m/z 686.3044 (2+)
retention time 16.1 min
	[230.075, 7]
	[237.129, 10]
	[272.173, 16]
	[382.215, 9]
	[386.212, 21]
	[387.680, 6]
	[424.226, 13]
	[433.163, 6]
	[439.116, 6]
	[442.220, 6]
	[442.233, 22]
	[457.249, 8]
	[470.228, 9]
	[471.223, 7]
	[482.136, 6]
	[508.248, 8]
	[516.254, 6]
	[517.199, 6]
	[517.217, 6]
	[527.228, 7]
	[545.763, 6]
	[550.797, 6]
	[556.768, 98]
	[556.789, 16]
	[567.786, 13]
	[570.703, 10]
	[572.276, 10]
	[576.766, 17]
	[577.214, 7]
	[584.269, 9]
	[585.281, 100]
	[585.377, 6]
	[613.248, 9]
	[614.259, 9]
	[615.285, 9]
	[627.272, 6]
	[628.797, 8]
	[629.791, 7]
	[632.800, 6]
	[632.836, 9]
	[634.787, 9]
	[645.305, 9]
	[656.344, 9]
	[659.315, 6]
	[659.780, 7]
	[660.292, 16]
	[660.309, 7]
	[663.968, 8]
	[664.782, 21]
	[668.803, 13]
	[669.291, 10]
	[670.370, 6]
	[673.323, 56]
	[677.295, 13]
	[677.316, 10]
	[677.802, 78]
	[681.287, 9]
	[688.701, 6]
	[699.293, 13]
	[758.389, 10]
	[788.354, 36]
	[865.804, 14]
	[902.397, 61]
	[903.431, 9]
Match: DSGPINDTDANPR (fairly confident)
Modified residues: none | Formula: C54H86N18O24 | Monoisotopic mass: 1370.6062 Da | Precursor error: -8.7 ppm | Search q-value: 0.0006 | Neutral mass: 1370.594 Da | Cleavage: one end was not made by the enzyme
Ion assignments: 230.075 [ND internal], 272.173 [y2], 386.212 [y3], 457.249 [y4], 470.228 [b5], 508.248 [y9++], 556.768 [y10++], 572.276 [y5], 576.766 [y11-NH3++], 584.269 [b6], 585.281 [y11++], 628.797 [y12++], 673.323 [y6], 677.295 [precursor-H2O++], 677.802 [precursor-NH3++], 681.287 [b7-H2O], 699.293 [b7], 788.354 [y7], 902.397 [y8]

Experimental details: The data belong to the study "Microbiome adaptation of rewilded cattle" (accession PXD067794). The sample originates from Bos taurus. Experimental condition: material: feces; setting: rewilded free-ranging herd, forest and coastal foraging; extract: microbial cell protein, in-gel tryptic digest. The protein sample was treated with trypsin for digestion. Recorded on timsTOF Pro.